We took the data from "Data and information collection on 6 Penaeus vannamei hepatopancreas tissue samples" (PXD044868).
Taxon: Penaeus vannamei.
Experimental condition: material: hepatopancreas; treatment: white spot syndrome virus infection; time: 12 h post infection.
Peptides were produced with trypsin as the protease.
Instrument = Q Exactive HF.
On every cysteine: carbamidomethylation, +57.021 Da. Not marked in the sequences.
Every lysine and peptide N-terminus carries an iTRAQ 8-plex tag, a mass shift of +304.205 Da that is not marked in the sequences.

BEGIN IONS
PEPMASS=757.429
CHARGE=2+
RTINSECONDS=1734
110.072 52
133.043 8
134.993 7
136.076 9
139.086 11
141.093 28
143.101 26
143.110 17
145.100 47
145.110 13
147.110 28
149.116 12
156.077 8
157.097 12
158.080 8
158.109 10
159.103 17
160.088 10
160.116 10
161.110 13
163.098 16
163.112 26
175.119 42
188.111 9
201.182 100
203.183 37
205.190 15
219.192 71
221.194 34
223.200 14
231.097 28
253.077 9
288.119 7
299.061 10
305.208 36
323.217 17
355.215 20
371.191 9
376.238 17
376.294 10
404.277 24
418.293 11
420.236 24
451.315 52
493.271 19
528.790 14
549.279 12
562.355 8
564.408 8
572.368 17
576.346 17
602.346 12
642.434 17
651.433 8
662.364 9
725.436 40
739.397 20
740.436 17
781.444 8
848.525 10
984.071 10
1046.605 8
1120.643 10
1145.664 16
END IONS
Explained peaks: [(110.072, "imm(H)"), (404.277, "b1+"), (451.315, "y1+"), (564.408, "y2+"), (602.346, "b3-CH4SO+"), (725.436, "p-CH4SO++"), (848.525, "y4+")]
Assignment: VM[+15.9949]DHFIK (90%)
Calculated mass: 1512.8584 Da
Intensity explained: 16%
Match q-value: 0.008
Residues the ladder does not order: M2-D3, H4-F5